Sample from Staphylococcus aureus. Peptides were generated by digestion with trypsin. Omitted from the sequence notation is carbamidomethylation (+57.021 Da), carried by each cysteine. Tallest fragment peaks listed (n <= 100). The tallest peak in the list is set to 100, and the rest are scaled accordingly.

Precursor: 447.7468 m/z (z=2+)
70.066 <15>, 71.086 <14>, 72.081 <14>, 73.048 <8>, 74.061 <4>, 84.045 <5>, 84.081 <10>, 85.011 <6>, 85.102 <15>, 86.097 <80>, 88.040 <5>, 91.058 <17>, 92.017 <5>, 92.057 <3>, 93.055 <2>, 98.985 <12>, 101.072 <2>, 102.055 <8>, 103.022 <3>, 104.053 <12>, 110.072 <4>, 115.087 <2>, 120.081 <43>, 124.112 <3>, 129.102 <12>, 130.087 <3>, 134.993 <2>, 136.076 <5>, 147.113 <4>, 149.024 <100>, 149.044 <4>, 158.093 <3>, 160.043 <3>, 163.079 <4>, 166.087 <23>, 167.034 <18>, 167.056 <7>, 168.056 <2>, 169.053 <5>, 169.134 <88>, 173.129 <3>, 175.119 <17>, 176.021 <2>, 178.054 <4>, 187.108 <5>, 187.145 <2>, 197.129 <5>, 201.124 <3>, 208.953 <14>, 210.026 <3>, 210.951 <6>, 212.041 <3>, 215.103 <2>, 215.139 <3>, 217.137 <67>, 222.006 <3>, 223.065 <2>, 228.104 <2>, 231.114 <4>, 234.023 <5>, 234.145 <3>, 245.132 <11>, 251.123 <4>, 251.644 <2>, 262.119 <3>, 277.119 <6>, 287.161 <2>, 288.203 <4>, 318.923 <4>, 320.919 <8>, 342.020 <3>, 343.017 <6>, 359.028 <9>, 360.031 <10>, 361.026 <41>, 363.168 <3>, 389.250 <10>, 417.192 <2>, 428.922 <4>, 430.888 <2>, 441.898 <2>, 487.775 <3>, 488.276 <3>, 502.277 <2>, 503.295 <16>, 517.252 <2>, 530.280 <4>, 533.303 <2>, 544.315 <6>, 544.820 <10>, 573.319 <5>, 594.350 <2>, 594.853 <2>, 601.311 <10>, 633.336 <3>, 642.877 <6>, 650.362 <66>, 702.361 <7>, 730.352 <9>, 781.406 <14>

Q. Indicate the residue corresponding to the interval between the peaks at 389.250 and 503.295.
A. Spacing 114.045 -> asparagine (N), residue mass 114.043.

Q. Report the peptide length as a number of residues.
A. 7 amino acid residues.

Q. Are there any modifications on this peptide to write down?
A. None.

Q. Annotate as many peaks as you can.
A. Imm-T (74.061), Imm-L/I (86.097), Imm-M (104.053), Imm-F (120.081), y1-NH3 (158.093), y1 (175.119), a2 (217.137), b2 (245.132), y2 (288.203), int FNT (363.168), y3 (389.250), y4 (503.295), y5-NH3 (633.336), y5 (650.362), b6-H2O (702.361), y6 (781.406)

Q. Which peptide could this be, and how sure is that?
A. LMFNTLR (confidence 99%)

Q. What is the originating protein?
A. Peptidase, M16 family (NCTC7972_00667, A0A8G2HZ14), residues 155 to 161 (shared; other genes: 14).

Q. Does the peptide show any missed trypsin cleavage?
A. No.

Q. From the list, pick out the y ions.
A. y1, y2, y3, y4, y5 and y6.